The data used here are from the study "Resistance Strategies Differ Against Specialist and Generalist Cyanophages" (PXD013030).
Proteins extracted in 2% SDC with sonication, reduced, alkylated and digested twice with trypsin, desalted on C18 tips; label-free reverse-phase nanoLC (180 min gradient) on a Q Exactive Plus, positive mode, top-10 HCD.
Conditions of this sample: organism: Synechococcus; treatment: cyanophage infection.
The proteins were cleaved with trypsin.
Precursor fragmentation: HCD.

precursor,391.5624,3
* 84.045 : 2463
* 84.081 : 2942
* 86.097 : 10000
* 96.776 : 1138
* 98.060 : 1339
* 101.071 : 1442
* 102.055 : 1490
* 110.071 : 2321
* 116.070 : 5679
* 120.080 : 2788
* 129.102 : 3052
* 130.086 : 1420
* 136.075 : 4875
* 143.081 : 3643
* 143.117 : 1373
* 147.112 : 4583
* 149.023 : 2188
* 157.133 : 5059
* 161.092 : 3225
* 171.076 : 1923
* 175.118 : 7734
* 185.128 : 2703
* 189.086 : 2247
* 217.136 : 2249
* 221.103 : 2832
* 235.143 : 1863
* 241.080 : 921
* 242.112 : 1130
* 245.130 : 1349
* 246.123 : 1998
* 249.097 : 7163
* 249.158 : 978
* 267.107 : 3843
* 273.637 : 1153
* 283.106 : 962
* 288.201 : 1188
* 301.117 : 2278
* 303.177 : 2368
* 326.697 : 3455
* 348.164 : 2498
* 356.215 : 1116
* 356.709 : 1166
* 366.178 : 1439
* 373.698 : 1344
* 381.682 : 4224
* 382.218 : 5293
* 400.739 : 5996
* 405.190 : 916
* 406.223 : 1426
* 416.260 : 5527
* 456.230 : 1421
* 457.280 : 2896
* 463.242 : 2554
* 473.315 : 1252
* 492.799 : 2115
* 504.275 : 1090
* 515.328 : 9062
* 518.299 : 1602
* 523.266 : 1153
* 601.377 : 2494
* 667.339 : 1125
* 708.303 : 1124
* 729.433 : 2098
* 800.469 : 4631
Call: STAIAQQK(+57.02)IR
Certainty: 0.90
Alternative assignments: nothing close
PTMs: carbamidomethylation on K8; Error: -1.7 ppm; Bonds covered: 8 of 9; Observed mass: 1171.665 Da; Order not shown by the fragments: S1-T2
Identified fragments: 84.05 -> imm. Q-NH3 | 86.10 -> imm. L/I | 101.07 -> imm. Q | 161.09 -> a_2 | 171.08 -> b_2-H2O | 175.12 -> y_1 | 189.09 -> b_2 | 242.11 -> b_3-H2O | 288.20 -> y_2 | 356.71 -> y_5-NH3^2 | 400.74 -> y_6^2 | 457.28 -> y_7^2 | 473.32 -> y_3 | 492.80 -> y_8^2 | 601.38 -> y_4 | 729.43 -> y_5 | 800.47 -> y_6